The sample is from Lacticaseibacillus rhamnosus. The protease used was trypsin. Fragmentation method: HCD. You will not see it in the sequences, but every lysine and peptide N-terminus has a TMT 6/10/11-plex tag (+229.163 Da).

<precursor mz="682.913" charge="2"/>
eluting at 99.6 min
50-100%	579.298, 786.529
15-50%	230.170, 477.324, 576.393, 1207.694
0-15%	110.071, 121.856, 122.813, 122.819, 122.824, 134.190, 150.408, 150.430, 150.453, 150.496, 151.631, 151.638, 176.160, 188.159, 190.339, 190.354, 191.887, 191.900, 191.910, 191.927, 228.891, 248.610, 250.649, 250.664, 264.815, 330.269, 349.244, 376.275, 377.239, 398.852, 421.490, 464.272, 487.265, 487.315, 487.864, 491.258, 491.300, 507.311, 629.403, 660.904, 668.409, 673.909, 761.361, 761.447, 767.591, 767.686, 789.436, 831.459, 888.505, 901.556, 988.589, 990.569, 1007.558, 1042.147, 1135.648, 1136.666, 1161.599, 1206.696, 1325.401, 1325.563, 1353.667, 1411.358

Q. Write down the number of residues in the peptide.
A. A total of 8 residues.

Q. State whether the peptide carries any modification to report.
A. No reportable modification.

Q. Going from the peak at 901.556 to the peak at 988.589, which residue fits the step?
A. The peaks are 87.033 apart, matching serine (S) with residue mass 87.032.

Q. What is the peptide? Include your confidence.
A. FSDPIVTK
Certainty: 99%

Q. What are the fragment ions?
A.
mz,ion
230.170,cleaved tag
349.244,a1
376.275,y1
377.239,b1
464.272,b2
477.324,y2
576.393,y3
579.298,b3
673.909,precursor-H2O^2
786.529,y5
789.436,b5
888.505,b6
901.556,y6
988.589,y7

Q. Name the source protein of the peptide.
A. Peptide methionine sulfoxide reductase MsrA (msrA, A0AAP8J2X4), residues 123 to 130.

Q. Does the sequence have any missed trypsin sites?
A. None were missed.